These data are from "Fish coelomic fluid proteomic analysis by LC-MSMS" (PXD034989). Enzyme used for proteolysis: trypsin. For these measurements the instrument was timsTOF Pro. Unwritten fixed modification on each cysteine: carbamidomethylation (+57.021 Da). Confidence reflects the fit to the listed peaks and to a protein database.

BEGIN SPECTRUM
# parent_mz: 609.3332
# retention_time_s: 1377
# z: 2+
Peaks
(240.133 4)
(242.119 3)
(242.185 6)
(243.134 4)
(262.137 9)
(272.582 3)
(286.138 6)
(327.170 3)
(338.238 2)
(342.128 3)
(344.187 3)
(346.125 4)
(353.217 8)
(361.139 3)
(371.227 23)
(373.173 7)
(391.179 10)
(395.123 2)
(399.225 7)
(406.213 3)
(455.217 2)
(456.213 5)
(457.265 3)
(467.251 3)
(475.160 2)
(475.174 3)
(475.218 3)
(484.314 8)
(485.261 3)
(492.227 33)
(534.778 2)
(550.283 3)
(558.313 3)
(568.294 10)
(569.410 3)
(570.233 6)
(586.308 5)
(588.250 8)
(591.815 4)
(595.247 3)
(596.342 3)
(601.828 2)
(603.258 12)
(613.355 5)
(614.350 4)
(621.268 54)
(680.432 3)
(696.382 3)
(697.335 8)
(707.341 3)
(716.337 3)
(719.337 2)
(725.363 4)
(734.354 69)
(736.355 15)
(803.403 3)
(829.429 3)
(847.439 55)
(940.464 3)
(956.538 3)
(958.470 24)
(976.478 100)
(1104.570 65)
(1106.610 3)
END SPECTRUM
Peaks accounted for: 262.137 y2 +DK; 391.179 y3 +E; 492.227 y4 +T; 621.268 y5 +E; 734.354 y6 +L; 847.439 y7 +I; 976.478 y8 +E; 1104.570 y9 +K; 242.185 b2 +LK; 371.227 b3 +E; 484.314 b4 +I; 956.538 b8; 373.173 y3-H2O; 603.258 y5-H2O; 716.337 y6-H2O; 829.429 y7-H2O; 958.470 y8-H2O; 353.217 b3-H2O; 243.134 internal EI; 346.125 internal TED; 457.265 internal ILET; 485.261 internal EILE
Best match: LKEILETEDK, probability 0.99
Modified residues: none; Monoisotopic mass: 1216.6551 Da; Precursor mass error: -2.7 ppm; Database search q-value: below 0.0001; Residues whose order the peaks leave open: D9-K10